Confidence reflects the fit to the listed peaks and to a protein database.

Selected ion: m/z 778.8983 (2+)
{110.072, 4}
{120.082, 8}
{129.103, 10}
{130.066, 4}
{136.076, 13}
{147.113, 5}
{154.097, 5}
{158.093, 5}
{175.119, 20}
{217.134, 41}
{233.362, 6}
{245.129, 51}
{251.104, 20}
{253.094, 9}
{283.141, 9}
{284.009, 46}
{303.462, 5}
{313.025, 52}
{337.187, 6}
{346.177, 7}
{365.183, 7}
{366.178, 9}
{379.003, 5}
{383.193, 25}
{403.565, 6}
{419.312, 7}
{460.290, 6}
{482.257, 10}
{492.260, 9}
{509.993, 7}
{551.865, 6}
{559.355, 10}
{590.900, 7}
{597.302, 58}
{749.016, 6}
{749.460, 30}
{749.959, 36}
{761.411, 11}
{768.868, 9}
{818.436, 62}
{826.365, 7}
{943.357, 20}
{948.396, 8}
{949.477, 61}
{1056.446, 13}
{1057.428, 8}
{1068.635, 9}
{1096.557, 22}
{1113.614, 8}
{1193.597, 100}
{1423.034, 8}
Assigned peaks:
y1	175.12
y4	460.29
y5	559.36
y7	761.41
y8	818.44
y9	949.48
y11	1193.60
y11(2+)	597.30
b2	251.10
y1-17	158.09
b3-18	346.18
int. PF-28	217.13
int. PF	245.13
Imm-F	120.08
Imm-Y	136.08
Peptide: YSIPFMGSDVSVVR (fairly high)
Mods: none; Formula: C70H109N17O21S; Intensity explained: 52%; Organism: Homo sapiens; Stretches of unproven order: Y1-S2, P4-F5, S8-D9, S11-V13

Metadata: The specimen is from Homo sapiens. Method used for fragmentation: HCD.